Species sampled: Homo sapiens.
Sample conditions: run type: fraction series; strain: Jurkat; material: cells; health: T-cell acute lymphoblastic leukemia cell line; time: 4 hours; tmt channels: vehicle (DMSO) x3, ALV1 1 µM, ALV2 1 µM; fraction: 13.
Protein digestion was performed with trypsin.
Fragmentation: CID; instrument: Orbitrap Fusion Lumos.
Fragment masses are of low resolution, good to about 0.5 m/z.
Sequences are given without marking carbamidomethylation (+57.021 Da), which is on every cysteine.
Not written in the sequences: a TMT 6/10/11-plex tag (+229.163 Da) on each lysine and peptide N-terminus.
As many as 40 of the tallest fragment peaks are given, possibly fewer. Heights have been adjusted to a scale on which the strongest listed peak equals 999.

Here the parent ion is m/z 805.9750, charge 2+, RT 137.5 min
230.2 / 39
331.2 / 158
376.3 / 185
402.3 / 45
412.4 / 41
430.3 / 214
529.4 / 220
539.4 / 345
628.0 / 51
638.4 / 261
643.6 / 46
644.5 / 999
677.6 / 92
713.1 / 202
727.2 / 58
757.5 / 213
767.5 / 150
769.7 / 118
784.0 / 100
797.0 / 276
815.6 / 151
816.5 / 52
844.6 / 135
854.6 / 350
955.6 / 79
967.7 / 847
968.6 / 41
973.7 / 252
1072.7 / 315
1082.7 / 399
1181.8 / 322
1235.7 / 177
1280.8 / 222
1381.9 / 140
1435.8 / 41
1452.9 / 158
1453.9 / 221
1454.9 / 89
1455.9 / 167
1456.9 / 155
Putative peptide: TVVDLSEVYK, probability 0.99
Mods: only the fixed ones
Chemical formula: C68[13C]8H125N13[15N]2O22
Monoisotopic mass: 1609.9333 Da
Share of listed intensity explained: 77%
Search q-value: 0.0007
Protein's organism: Homo sapiens
Matched peaks:
331.2 → b1+
376.3 → y1+
402.3 → a2+
412.4 → b2-H2O+
430.3 → b2+
529.4 → b3+
539.4 → y2+
638.4 → y3+
644.5 → b4+
757.5 → b5+
767.5 → y4+
797.0 → precursor-H2O++
844.6 → b6+
854.6 → y5+
955.6 → b7-H2O+
967.7 → y6+
968.6 → y6+ M+1
973.7 → b7+
1072.7 → b8+
1082.7 → y7+
1181.8 → y8+
1235.7 → b9+
1280.8 → y9+